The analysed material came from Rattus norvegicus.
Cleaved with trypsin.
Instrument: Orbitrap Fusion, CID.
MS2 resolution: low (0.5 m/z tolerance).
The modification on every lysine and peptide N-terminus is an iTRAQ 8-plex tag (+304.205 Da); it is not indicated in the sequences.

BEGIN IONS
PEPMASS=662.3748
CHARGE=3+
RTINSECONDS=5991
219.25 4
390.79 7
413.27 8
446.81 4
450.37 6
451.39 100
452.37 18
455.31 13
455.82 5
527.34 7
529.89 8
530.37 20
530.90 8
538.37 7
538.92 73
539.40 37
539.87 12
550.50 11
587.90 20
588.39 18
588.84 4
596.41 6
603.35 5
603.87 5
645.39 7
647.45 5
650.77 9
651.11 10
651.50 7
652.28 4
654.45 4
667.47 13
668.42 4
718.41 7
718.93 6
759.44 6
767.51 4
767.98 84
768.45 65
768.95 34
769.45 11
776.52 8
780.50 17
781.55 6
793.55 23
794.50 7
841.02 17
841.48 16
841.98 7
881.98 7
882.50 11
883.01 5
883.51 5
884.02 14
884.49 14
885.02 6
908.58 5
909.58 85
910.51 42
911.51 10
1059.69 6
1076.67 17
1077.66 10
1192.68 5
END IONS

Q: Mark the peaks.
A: 451.39 y_1 | 452.37 y_1 isotope | 455.31 b_6^2 | 529.89 y_7-18^2 | 538.92 y_7^2 | 550.50 y_2 | 587.90 b_9-18^2 | 596.41 b_3 | 603.35 y_8^2 | 647.45 y_3-17 | 651.11 y_9-18^2 | 667.47 b_4 | 668.42 b_4 isotope | 718.41 b_11^2 | 767.98 b_12^2 | 776.52 y_4-17 | 780.50 b_5 | 781.55 b_5 isotope | 793.55 y_4 | 794.50 y_4 isotope | 909.58 b_6 | 910.51 b_6 isotope | 1059.69 y_7-17 | 1076.67 y_7 | 1077.66 y_7 isotope | 1192.68 b_9

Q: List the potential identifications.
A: SGFALEPSVENVK
P(correct): 99%